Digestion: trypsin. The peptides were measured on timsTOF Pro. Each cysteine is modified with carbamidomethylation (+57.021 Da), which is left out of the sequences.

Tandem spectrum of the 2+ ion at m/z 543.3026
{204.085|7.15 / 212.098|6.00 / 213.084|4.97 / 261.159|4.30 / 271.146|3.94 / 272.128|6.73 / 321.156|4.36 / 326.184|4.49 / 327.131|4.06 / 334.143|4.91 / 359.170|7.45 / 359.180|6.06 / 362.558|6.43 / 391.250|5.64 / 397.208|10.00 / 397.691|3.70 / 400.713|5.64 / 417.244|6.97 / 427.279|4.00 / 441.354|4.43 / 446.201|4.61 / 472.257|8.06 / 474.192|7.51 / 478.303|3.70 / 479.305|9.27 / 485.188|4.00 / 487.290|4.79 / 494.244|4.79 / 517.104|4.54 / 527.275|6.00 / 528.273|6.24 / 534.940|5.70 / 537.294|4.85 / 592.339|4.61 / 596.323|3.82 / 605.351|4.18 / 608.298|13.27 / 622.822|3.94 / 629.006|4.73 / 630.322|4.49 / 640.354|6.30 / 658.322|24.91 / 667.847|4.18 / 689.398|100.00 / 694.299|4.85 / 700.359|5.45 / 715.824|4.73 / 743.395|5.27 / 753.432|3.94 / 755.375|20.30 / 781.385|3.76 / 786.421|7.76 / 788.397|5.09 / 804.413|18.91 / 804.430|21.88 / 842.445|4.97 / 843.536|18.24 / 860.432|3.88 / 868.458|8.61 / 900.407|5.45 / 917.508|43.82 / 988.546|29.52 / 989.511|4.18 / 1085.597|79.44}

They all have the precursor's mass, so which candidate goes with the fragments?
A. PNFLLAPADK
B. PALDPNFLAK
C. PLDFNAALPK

Answer: B
The counts of b and y ions that match are 4 for A, 9 for B and 3 for C.

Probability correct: 0.99
Annotated peaks:
- 327.131: internal DPN
- 359.170: internal PNF
- 397.208: b_4
- 472.257: internal PNFL
- 478.303: y_4
- 608.298: b_6
- 689.398: y_6
- 755.375: b_7
- 786.421: y_7-H2O
- 804.430: y_7
- 868.458: b_8
- 917.508: y_8
- 988.546: y_9
- 1085.597: prec